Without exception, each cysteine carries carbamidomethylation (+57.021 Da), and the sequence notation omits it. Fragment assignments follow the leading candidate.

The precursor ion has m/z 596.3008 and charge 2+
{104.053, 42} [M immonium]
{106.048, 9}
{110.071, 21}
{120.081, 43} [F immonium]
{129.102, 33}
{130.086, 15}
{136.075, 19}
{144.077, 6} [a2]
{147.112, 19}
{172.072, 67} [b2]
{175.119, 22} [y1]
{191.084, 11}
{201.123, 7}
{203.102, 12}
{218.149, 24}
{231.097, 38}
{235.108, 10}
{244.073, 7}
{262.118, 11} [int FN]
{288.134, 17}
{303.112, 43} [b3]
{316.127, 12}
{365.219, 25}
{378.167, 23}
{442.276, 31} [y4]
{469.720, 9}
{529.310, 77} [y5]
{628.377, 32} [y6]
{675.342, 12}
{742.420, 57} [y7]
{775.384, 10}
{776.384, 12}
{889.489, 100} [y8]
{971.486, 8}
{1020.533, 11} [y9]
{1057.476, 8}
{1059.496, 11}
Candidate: NGMFNVSPIGR, 99%
Chemical formula: C51H82N16O15S
Precursor mass error: +0.4 ppm
Cleavages seen: 7 of 10
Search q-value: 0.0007
Order not shown by the fragments: N1-G2, P8-G10

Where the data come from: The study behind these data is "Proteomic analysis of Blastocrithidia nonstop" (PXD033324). Recorded for this sample: organism: Blastocrithidia nonstop; strain: p57; material: cells; extract: tryptic peptides (FASP). The protease here was trypsin. How were the spectra acquired? On LTQ Orbitrap Elite, using HCD.